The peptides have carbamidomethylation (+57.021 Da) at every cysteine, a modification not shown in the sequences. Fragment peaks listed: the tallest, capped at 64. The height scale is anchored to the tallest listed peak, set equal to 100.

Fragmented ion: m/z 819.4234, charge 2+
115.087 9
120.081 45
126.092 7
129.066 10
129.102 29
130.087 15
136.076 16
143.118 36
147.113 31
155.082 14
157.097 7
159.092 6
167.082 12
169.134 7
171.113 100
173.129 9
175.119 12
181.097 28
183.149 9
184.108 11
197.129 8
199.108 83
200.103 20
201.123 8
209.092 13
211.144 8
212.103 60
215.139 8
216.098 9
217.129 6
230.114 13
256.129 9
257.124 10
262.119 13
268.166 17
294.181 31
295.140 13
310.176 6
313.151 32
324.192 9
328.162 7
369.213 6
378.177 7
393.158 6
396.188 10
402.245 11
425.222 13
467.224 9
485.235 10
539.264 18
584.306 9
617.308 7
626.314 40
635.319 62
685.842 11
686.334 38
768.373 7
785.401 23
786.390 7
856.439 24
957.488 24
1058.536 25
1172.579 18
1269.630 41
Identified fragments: 120.081 [imm. F], 129.102 [y1-18], 130.087 [y1-17], 143.118 [a2], 147.113 [y1], 171.113 [b2], 181.097 [internal-PT-18], 183.149 [internal-LP-28], 184.108 [internal-PN-28], 199.108 [internal-PT], 211.144 [internal-LP], 212.103 [internal-PN], 216.098 [internal-NT], 262.119 [internal-FN], 268.166 [b3], 294.181 [y2], 295.140 [internal-TPN-18], 313.151 [internal-TPN], 369.213 [b4], 393.158 [internal-FNM], 425.222 [y3], 485.235 [internal-PNTTA], 539.264 [y4], 584.306 [internal-PNTTAV], 626.314 [y11-18^2], 635.319 [y11^2], 685.842 [y12^2], 686.334 [y5], 768.373 [y6-17], 785.401 [y6], 856.439 [y7], 957.488 [y8], 1058.536 [y9], 1172.579 [y10], 1269.630 [y11]
Putative IDs:
- GLPTPNTTAVFNMFK - 0.99
Molecular formula: C75H116N18O21S
Monoisotopic mass: 1636.8283 Da
Mass error: +2.4 ppm
Explained intensity: 77%
Backbone bonds with an ion: 13 of 14
Observed mass: 1636.832 Da

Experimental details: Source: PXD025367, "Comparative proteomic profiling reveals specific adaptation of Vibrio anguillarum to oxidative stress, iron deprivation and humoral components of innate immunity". Material from Vibrio anguillarum was analysed. The proteins underwent trypsin digestion. These are HCD spectra acquired on Q Exactive.